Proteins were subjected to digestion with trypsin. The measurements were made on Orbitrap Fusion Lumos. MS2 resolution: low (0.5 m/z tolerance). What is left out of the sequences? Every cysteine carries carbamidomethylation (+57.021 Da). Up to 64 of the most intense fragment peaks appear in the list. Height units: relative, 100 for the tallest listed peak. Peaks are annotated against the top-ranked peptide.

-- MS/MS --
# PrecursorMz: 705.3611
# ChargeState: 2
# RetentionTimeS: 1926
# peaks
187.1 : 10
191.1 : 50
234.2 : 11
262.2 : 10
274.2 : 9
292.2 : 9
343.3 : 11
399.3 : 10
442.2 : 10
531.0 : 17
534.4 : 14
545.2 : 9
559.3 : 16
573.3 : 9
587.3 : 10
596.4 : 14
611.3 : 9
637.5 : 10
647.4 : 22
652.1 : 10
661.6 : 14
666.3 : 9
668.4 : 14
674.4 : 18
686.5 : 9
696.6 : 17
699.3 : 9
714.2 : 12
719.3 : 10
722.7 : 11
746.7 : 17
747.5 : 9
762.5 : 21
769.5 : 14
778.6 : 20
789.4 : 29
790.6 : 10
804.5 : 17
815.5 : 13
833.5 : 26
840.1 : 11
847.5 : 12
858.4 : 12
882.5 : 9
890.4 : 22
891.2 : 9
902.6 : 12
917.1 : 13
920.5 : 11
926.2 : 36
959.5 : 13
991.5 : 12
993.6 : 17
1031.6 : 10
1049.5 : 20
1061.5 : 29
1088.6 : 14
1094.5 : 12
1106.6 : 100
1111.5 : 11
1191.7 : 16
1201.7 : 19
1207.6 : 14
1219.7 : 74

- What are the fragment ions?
    191.1 y2
  274.2 b2-H2O
  292.2 b2
  534.4 b4
  559.3 y6-H2O
  647.4 b5
  696.6 precursor-H2O 2+
  762.5 b6
  815.5 b7-H2O
  833.5 b7
  858.4 y9-H2O
  902.6 b8-H2O
  920.5 b8
  1031.6 b9-H2O
  1049.5 b9
  1088.6 b10-H2O
  1106.6 b10
  1191.7 a11
  1201.7 b11-H2O
  1219.7 b11

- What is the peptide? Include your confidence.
  YKELLDASEGLTA 0.99

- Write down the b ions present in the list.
  b2, b4, b5, b6, b7, b8, b9, b10 and b11.